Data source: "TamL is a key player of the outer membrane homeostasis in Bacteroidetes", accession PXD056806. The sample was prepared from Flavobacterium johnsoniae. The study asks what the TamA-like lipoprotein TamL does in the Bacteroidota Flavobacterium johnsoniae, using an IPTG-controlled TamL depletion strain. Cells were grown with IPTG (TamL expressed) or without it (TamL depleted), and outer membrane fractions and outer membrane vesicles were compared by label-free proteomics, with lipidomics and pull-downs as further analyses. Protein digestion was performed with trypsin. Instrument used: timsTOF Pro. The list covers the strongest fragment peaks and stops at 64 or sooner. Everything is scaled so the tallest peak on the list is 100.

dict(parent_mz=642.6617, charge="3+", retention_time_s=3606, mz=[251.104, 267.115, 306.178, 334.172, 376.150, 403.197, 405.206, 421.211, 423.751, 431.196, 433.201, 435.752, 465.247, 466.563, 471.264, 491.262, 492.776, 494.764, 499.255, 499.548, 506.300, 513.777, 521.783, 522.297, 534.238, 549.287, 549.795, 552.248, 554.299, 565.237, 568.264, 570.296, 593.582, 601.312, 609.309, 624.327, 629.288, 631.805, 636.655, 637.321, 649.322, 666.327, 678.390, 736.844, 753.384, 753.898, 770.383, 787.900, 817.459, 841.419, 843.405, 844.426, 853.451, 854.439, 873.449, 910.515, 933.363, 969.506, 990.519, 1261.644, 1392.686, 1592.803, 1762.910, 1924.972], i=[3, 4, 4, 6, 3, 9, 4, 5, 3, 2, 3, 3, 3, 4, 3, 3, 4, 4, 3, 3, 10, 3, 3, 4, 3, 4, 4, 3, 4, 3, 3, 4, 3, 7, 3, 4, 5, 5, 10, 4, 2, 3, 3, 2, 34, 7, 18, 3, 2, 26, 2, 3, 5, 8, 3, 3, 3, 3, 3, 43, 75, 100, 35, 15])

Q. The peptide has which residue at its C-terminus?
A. Arginine [R].

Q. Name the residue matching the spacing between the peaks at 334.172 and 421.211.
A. gap=87.039; residue=serine (S); residue mass=87.032

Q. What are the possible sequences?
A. YGLSLMYNNIRPTNNR
Assignment confidence: 99%

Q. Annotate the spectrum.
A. 601.312 [y5], 435.752 [y7++], 492.776 [y8++], 549.795 [y9++], 1261.644 [y10], 1392.686 [y11], 753.384 [y12++], 1592.803 [y13], 853.451 [y14++], 1762.910 [y15], 334.172 [b3], 421.211 [b4], 787.900 [y13-H2O++], 873.449 [y15-NH3++], 306.178 [a3], 636.655 [precursor-H2O+++]

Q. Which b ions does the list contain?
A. b3 and b4.

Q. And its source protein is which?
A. Outer membrane protein beta-barrel domain-containing protein (SAMN05444388_101116, A0A1M5FVW5), residues 195 to 210.

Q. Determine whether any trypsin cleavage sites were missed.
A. Count: 0.